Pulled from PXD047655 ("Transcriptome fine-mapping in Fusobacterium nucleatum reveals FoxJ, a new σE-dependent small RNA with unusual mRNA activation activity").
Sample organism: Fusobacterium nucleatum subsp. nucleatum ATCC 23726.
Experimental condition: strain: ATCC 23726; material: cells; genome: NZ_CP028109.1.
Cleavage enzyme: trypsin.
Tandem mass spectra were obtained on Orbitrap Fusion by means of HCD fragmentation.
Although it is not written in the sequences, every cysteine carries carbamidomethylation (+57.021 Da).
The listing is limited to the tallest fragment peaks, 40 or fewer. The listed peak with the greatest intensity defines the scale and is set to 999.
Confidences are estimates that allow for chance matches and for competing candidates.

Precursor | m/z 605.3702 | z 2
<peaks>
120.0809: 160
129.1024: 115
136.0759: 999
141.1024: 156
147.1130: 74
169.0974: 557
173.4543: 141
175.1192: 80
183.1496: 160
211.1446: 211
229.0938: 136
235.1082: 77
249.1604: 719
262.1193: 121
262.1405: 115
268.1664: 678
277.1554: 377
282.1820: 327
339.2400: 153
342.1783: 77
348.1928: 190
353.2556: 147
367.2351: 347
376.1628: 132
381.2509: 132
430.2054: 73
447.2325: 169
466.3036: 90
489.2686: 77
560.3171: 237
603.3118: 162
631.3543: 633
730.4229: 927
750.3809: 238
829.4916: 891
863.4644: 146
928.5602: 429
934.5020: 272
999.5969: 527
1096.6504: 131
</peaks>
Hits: {"IPAVVVAISGGAR": "near certain"}
Modified residues: none; Calculated monoisotopic mass: 1208.7241 Da; Mass error: +1.4 ppm; Share of listed intensity explained: 61%; Bonds covered: 9 of 12; Neutral mass: 1208.726 Da
Assignments: y1 (175.12); y5 (447.23); y6 (560.32); y7 (631.35); y8 (730.42); y9 (829.49); y10 (928.56); y11 (999.60); y12 (1096.65); b2 (211.14); b3 (282.18); b4 (381.25); y5-NH3 (430.21); a2 (183.15); a4 (353.26); int PA-CO (141.10); int PA (169.10); int PAV (268.17); int PAVV (367.24); int PAVVV (466.30)
Looks chimeric with: IYALFNNIDK/2 at m/z 605.83, with y1 (147.11); y2 (262.14); b2 (277.16); b3 (348.19); y4 (489.27); y5 (603.31); y6 (750.38); y7 (863.46); y8 (934.50)